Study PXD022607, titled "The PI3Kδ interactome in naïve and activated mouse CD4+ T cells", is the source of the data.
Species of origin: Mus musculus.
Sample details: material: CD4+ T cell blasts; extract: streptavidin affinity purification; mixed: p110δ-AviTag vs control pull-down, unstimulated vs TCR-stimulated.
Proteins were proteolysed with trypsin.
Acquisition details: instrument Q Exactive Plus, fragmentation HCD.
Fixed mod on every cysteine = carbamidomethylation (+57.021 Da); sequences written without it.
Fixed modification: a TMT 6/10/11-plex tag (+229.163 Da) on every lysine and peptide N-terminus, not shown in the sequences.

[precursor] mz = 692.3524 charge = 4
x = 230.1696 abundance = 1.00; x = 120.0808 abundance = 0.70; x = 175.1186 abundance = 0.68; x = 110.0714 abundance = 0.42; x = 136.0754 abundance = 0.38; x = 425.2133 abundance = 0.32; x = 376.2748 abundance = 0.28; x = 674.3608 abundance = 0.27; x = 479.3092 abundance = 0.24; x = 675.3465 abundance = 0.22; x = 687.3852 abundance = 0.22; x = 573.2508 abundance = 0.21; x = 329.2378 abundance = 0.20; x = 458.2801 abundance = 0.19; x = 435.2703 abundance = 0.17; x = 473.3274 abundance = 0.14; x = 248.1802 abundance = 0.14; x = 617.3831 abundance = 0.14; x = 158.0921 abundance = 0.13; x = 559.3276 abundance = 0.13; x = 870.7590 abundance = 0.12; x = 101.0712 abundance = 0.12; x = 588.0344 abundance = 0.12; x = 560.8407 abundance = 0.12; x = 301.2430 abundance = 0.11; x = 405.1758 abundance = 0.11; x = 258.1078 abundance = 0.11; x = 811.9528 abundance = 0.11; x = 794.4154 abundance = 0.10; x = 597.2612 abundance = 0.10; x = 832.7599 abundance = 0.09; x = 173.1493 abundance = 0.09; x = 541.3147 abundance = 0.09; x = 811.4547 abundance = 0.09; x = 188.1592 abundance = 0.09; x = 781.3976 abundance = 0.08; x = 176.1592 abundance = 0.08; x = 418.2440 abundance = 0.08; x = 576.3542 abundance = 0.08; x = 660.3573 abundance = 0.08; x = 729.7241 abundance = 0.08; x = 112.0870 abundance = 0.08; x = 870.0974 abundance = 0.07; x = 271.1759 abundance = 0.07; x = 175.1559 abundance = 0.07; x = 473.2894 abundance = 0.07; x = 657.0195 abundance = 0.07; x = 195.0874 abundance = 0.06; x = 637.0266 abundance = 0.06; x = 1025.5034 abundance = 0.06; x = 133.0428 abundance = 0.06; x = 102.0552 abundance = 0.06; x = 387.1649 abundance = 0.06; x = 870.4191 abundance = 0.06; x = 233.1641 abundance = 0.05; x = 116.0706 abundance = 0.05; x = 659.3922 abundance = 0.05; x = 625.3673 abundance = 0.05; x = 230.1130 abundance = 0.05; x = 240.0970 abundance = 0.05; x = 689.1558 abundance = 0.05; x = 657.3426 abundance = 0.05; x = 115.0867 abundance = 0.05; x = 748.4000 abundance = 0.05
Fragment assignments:
intact tag	230.17
y1	175.12
Y immonium	136.08
y3	425.21
b5^2+	479.31
y9^2+	573.25
b1	329.24
b7^2+	617.38
y1-NH3	158.09
b6^2+	560.84
a1	301.24
b10^2+ isotope	811.95
y5	597.26
b10^2+	811.45
b16^3+	781.40
R-NH3 immonium	112.09
C(cam) immonium	133.04
Interpretation: VVGKDYLLCDYNRDGDSYR
Posterior probability: 90%
Alternative assignments: none close
PTMs: only the fixed ones; Chemical formula: C115[13C]8H190N30[15N]2O38S; Mass error: -1.6 ppm; Share of listed intensity explained: 42%; Bond coverage: 8 of 18; Precursor neutral mass: 2765.380 Da